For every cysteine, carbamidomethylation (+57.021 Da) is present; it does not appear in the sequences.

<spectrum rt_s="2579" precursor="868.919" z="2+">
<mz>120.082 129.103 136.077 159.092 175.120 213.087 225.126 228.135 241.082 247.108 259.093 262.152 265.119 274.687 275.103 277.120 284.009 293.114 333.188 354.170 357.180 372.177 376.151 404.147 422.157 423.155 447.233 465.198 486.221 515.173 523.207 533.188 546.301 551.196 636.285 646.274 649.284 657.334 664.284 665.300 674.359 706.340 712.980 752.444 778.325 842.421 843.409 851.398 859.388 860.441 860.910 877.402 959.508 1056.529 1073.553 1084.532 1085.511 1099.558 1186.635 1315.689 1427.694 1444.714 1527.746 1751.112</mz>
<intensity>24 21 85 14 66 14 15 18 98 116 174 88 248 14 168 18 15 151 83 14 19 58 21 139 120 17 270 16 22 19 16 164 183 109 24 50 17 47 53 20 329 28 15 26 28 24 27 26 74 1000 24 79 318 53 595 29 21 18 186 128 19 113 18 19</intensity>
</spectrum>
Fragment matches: y1 at 175.12 | y2 at 262.15 | y3 at 333.19 | y4 at 447.23 | y5 at 546.30 | y6 at 674.36 | y7 at 860.44 | y8 at 959.51 | y9 at 1073.55 | y10 at 1186.64 | y11 at 1315.69 | y12 at 1444.71 | b2 at 293.11 | b3 at 422.16 | b4 at 551.20 | b5 at 664.28 | b6 at 778.33 | b7 at 877.40 | y6-NH3 at 657.33 | y7-NH3 at 843.41 | y9-NH3 at 1056.53 | y12-NH3 at 1427.69 | b2-H2O at 275.10 | b3-H2O at 404.15 | b4-H2O at 533.19 | b5-H2O at 646.27 | b7-H2O at 859.39 | a2 at 265.12 | a4 at 523.21 | a5 at 636.29 | int. LN at 228.14 | int. EE-H2O at 241.08 | int. EE at 259.09 | int. EEL-H2O at 354.17 | int. ELN at 357.18 | int. EEL at 372.18 | int. EELN at 486.22 | immonium Y at 136.08 | immonium W at 159.09
Sequences that fit:
* EYEELNVWQVNASR (prob. 99%)
Modifications: none | Monoisotopic mass: 1735.8166 Da | Bonds covered: 12 of 13 | Protein match: DNA replication licensing factor MCM7 (MCM7, P33993) | Location: 700-713 | Precursor neutral mass: 1735.823 Da | Residues the ladder does not order: E1-Y2

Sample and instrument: Sample organism: Homo sapiens. How were the ions fragmented? By HCD.